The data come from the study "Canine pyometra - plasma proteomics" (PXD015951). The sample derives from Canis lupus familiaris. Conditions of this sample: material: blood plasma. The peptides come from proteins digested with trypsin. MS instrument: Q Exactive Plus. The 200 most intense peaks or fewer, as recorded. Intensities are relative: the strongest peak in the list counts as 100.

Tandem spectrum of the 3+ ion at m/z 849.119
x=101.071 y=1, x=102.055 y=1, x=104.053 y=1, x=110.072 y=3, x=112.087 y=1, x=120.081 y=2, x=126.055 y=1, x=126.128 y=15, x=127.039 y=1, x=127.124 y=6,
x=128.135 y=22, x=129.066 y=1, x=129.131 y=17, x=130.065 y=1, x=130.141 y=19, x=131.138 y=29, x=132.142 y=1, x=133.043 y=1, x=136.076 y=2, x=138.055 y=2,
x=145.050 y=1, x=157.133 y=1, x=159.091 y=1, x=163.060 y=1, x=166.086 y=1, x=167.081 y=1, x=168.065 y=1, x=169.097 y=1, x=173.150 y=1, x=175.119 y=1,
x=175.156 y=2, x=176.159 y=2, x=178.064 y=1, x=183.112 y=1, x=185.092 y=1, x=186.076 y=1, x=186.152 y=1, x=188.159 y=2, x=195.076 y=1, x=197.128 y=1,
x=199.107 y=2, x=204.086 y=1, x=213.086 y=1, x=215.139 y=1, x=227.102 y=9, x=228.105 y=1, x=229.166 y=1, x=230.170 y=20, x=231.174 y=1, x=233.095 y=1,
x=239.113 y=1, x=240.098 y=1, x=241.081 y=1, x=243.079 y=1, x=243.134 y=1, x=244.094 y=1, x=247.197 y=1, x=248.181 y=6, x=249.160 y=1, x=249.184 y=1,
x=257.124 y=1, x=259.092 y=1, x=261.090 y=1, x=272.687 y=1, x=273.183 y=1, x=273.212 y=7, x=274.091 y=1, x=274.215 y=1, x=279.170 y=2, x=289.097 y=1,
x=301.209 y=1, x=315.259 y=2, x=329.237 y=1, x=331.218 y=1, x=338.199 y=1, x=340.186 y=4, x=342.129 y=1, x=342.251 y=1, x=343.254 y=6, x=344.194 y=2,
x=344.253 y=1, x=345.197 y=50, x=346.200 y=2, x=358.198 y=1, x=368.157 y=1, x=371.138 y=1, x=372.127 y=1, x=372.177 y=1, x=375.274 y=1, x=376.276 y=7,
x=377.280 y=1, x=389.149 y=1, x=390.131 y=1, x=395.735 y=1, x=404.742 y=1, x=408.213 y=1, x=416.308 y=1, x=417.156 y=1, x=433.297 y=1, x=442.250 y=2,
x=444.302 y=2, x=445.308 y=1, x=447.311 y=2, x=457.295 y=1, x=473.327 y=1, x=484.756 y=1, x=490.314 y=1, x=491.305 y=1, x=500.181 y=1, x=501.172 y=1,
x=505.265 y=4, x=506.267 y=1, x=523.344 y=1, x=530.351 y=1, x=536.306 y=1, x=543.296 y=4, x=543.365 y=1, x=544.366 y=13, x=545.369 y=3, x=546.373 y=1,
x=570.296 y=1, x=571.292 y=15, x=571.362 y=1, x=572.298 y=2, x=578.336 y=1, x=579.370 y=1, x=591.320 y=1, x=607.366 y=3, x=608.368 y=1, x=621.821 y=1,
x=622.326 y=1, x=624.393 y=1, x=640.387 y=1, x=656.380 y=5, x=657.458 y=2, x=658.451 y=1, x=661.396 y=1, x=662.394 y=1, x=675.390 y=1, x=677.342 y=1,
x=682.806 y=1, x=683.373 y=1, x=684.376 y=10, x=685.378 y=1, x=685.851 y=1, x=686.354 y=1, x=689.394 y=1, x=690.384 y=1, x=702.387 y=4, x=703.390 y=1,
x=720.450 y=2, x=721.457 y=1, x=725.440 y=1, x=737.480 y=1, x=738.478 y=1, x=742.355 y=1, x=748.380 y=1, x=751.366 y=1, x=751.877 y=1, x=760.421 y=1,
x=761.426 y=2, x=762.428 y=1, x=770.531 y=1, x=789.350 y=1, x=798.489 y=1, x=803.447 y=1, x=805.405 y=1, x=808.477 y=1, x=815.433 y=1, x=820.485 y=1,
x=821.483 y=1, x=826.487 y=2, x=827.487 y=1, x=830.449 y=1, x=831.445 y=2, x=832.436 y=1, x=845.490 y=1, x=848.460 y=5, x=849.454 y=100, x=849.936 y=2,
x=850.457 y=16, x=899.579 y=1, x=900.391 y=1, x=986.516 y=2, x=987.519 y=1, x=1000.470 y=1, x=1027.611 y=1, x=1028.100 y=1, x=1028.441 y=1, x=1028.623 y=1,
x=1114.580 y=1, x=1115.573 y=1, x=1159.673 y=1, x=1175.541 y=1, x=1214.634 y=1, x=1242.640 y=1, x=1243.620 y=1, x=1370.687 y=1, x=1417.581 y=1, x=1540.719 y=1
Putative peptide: (tmt)-LPPSTTC(cam)QQQM(ox)EELLPAK(tmt)
Reliability: secure
Modified residues: a TMT 6/10/11-plex tag on the N-terminus, carbamidomethylation on C7, oxidation on M11 and a TMT 6/10/11-plex tag on K18
Elemental formula: C104[13C]8H187N25[15N]2O35S2
Intensity explained: 34%
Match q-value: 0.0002
Protein: Complement factor B (CFB, A0A8C0RS56)
Precursor neutral mass: 2544.335 Da
Peak labels:
y1: 376.276
y2: 447.311
y3: 544.366
y3^2: 272.687
y4: 657.458
y5: 770.531
y6: 899.579
y7: 1028.623
b1: 343.254
b4: 624.393
b5: 725.440
b6: 826.487
b7: 986.516
b8: 1114.580
b9: 1242.640
b10: 1370.687
b6-18: 808.477
a1: 315.259
a6: 798.489
a9: 1214.634
imm(Q): 101.071
imm(E): 102.055
imm(M): 104.053
imm(C(cam)): 133.043
intact tag: 230.170
tag reporter: 126.128
tag reporter: 127.124
tag reporter: 128.135
tag reporter: 129.131
tag reporter: 130.141
tag reporter: 131.138
tag reporter M+1: 132.142
intact tag M+1: 231.174
y1 M+1: 377.280
y3 M+1: 545.369
y3 M+2: 546.373
b6 M+1: 827.487
b7 M+1: 987.519